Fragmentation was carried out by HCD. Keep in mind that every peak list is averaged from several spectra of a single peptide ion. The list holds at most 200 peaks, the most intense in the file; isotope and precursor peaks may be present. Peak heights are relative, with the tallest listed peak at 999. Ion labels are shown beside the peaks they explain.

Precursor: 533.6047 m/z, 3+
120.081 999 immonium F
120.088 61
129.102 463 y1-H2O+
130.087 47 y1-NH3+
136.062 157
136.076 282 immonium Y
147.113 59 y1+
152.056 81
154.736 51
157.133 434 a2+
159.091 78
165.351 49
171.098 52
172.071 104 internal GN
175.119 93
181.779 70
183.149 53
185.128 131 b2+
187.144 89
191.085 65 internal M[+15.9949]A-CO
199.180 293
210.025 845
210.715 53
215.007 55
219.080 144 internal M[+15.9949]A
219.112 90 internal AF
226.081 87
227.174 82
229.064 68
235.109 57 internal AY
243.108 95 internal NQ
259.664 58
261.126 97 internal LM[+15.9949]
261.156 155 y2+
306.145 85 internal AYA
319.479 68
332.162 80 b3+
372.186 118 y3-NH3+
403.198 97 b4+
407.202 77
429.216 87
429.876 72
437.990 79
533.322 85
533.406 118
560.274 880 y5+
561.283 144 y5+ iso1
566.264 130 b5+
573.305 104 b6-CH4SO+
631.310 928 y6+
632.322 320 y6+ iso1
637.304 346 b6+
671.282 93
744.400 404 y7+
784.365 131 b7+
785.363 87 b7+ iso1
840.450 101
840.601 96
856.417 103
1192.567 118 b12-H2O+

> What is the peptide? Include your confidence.
ALM[+15.9949]AYAFALAGNQNK [99%]

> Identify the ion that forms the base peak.
For m/z 120.081, the assignment is immonium F: the immonium ion of phenylalanine.

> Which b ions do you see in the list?
b2, b3, b4, b5, b6 and b7.

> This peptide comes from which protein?
Murinoglobulin-1 (Mug1, P28665), residues 1150 to 1164.